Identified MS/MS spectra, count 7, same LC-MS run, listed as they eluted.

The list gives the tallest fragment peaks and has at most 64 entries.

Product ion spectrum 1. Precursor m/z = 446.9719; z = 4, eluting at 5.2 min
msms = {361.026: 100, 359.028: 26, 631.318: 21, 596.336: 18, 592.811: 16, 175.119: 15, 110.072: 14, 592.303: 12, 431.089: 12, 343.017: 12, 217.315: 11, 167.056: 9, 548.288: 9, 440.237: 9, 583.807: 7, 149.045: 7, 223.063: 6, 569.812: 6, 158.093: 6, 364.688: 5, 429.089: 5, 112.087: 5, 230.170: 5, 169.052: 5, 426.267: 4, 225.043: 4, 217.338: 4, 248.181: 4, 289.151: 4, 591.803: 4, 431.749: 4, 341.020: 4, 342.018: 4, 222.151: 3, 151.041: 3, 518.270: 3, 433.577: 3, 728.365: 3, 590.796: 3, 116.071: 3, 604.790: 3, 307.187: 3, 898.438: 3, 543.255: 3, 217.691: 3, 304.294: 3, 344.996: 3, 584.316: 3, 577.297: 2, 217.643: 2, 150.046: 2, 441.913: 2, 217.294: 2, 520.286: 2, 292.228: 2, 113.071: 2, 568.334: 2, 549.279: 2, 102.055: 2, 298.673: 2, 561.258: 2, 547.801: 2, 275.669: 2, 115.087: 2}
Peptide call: [+229.1629]-K[+229.1629]C[+57.0215]DGC[+57.0215]EHGHAR [fairly high]
Formula: C66[13C]8H119N23[15N]2O22S2; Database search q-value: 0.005; Order not shown by the fragments: K1-D3, G4-E6, G8-A10
Peaks accounted for:
mz,ion
175.119,y1+
440.237,y4+
577.297,y5+
289.151,y5++
431.749,b3++
604.790,b6++
158.093,y1-NH3+
102.055,imm(E)
110.072,imm(H)
112.087,imm(R-NH3)
230.170,intact tag

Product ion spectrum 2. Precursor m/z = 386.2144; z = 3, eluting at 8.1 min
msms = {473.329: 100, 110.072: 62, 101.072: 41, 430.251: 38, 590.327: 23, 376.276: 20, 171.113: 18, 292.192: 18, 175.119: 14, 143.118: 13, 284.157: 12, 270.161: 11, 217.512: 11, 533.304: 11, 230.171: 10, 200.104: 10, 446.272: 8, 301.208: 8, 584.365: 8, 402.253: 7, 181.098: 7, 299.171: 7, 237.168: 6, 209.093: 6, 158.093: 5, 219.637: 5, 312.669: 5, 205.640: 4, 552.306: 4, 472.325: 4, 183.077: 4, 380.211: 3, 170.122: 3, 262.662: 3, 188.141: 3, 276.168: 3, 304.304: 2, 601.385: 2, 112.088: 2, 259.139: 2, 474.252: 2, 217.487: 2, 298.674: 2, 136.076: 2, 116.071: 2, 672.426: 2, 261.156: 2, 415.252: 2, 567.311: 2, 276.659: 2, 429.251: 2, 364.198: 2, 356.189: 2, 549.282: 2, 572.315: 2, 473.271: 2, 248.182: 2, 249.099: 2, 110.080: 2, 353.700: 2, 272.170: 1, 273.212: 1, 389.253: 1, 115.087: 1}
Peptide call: [+229.1629]-AEHGSGLTR [high]
Formula: C45[13C]4H82N15[15N]O16; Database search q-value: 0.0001; Order not shown by the fragments: none
Peaks accounted for:
mz,ion
175.119,y1+
276.168,y2+
389.253,y3+
446.272,y4+
533.304,y5+
590.327,y6+
364.198,y7++
301.208,b1+
430.251,b2+
567.311,b3+
284.157,b3++
312.669,b4++
356.189,b5++
158.093,y1-NH3+
259.139,y2-NH3+
429.251,y4-NH3+
572.315,y6-H2O+
273.212,a1+
402.253,a2+
380.211,precursor-H2O+++
110.072,imm(H)
112.088,imm(R-NH3)
230.171,intact tag

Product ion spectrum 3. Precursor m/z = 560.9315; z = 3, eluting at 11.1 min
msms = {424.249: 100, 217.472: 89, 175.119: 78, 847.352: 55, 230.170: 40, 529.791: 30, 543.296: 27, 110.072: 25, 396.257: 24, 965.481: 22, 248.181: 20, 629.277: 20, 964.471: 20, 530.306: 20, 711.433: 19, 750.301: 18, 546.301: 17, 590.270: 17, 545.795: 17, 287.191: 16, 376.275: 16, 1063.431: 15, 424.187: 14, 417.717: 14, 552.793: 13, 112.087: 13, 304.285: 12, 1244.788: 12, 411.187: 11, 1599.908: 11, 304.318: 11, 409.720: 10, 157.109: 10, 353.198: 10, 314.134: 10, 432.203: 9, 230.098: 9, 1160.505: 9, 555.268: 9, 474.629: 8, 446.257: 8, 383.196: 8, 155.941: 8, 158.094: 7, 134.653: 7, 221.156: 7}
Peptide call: [+229.1629]-GHPPSEPC[+57.0215]GTPC[+57.0215]R [high]
Formula: C66[13C]4H110N21[15N]O22S2; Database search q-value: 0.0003; From protein: Sphingomyelin phosphodiesterase (Smpd1, Q5XIA6); Residues: 575-587; Order not shown by the fragments: G9-T10, P11-C12
Peaks accounted for:
mz,ion
175.119,y1+
432.203,y3+
590.270,y5+
750.301,y6+
847.352,y7+
424.187,y7++
1063.431,y9+
629.277,y11++
287.191,b1+
424.249,b2+
353.198,b5++
417.717,b6++
157.109,y1-H2O+
158.094,y1-NH3+
396.257,a2+
314.134,int. PSE
411.187,int. PPSE
110.072,imm(H)
112.087,imm(R-NH3)
230.170,intact tag

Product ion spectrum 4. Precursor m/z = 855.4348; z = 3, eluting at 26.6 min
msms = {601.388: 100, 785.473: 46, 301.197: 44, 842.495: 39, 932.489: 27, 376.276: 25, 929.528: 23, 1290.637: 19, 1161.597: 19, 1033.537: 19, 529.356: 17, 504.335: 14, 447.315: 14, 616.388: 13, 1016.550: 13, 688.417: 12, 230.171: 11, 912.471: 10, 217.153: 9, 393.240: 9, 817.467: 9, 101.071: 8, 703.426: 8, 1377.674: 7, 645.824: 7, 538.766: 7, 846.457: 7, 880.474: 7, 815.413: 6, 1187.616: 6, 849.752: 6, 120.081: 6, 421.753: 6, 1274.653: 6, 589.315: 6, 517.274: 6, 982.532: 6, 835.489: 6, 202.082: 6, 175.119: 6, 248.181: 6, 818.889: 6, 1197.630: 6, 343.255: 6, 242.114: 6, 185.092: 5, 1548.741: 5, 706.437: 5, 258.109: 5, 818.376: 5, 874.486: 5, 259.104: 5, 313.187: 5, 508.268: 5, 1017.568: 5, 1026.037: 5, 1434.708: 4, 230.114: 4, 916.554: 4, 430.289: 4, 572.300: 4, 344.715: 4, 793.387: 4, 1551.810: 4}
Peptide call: [+229.1629]-LSVSSNDTQESGNSSGPSPGAK[+229.1629] [high]
Formula: C99[13C]8H176N28[15N]2O42; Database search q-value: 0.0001; Order not shown by the fragments: none
Peaks accounted for:
mz,ion
376.276,y1+
447.315,y2+
504.335,y3+
601.388,y4+
301.197,y4++
688.417,y5+
344.715,y5++
785.473,y6+
393.240,y6++
842.495,y7+
421.753,y7++
929.528,y8+
1016.550,y9+
1187.616,y11+
1274.653,y12+
343.255,b1+
430.289,b2+
529.356,b3+
616.388,b4+
703.426,b5+
817.467,b6+
932.489,b7+
1033.537,b8+
1161.597,b9+
1290.637,b10+
1377.674,b11+
1434.708,b12+
1548.741,b13+
849.752,precursor-NH3+++
185.092,int. PS
202.082,int. SN
230.114,int. TQ
242.114,int. SGP
258.109,int. QE
259.104,int. SGN
101.071,imm(Q)
230.171,intact tag

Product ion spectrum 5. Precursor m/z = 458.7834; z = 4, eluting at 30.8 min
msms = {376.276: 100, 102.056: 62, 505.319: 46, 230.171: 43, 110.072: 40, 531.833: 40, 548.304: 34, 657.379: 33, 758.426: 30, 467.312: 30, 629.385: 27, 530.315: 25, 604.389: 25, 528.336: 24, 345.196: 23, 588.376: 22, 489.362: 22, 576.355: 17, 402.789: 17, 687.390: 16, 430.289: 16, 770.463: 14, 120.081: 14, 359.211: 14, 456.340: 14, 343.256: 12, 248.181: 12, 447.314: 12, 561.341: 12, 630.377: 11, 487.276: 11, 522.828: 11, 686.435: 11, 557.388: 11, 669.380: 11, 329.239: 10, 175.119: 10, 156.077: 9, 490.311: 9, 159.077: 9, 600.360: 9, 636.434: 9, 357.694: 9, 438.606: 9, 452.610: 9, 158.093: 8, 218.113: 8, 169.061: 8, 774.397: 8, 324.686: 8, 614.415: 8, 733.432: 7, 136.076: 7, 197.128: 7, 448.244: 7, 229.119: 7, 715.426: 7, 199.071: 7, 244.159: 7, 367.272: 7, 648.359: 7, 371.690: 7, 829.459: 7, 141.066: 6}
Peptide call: [+229.1629]-VQAELEEAK[+229.1629]K[+229.1629] [high]
Formula: C73[13C]12H145N16[15N]3O24; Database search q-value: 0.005; From protein: Lamin B2 (Lmnb2, D3ZLC1); Residues: 120-129; Order not shown by the fragments: Q2-A3
Peaks accounted for:
mz,ion
376.276,y1+
367.272,y2++
402.789,y3++
467.312,y4++
531.833,y5++
588.376,y6++
329.239,b1+
528.336,b3+
657.379,b4+
770.463,b5+
522.828,y5-H2O++
629.385,a4+
687.390,int. EEAK[+229.1629]
102.056,imm(E)
230.171,intact tag

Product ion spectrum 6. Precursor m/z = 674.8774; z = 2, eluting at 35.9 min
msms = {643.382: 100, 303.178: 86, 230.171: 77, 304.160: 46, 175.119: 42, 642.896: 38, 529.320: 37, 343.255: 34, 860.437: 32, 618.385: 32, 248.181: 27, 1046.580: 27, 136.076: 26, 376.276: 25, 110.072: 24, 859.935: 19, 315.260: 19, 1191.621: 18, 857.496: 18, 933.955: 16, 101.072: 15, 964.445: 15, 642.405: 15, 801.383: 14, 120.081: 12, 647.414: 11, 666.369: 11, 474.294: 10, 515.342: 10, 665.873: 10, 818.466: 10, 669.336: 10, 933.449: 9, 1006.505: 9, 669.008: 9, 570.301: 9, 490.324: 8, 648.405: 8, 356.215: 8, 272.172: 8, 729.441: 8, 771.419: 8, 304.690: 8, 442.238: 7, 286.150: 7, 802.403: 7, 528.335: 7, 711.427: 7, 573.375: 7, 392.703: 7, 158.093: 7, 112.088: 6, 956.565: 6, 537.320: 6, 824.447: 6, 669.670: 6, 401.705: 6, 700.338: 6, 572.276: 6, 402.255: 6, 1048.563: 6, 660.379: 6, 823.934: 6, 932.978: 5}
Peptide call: [+229.1629]-LMVSASIDQR [high]
Formula: C54[13C]4H102N15[15N]O18S; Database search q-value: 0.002; From protein: tRNA (34-2'-O)-methyltransferase regulator WDR6 (Wdr6, Q5XFW6); Residues: 1062-1071; Order not shown by the fragments: V3-S6, I7-D8
Peaks accounted for:
mz,ion
175.119,y1+
303.178,y2+
1006.505,y9+
343.255,b1+
474.294,b2+
818.466,b6+
1046.580,b8+
158.093,y1-NH3+
286.150,y2-NH3+
315.260,a1+
665.873,precursor-H2O++
666.369,precursor-NH3++
101.072,imm(Q)
112.088,imm(R-NH3)
230.171,intact tag

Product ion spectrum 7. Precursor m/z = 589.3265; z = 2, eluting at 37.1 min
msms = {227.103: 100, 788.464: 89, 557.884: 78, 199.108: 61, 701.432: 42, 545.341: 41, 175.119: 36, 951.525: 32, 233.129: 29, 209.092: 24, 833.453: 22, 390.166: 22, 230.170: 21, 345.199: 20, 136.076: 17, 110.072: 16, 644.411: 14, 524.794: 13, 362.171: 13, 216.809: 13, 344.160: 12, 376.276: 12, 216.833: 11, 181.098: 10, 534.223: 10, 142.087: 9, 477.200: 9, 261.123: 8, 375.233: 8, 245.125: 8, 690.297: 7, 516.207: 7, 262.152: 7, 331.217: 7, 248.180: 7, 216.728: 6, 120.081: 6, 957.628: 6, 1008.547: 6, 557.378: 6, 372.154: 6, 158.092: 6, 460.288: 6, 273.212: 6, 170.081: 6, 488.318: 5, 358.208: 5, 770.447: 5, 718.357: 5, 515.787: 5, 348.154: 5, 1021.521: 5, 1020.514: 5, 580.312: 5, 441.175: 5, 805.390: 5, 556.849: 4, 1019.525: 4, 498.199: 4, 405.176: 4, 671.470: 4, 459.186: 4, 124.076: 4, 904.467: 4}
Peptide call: [+229.1629]-DPFESVVR [fairly high]
Formula: C50[13C]4H85N12[15N]O16; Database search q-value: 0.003; From protein: Putative pre-mRNA-splicing factor ATP-dependent RNA helicase DHX32 (Dhx32, A6HX39); Residues: 261-268; Order not shown by the fragments: P2-E4
Peaks accounted for:
mz,ion
175.119,y1+
460.288,y4+
833.453,y7+
345.199,b1+
718.357,b4+
805.390,b5+
904.467,b6+
158.092,y1-NH3+
580.312,precursor-H2O++
120.081,imm(F)
230.170,intact tag

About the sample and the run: Organism(s): Rattus norvegicus. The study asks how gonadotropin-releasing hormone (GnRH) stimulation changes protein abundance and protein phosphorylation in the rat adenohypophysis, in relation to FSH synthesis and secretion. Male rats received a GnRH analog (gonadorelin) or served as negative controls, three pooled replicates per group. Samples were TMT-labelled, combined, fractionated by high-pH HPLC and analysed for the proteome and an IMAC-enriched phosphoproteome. Recorded for this sample: material: adenohypophysis; multiplexed conditions: negative control and GnRH (gonadorelin) treated. The protease used was trypsin. Instrument: Q Exactive HF, HCD.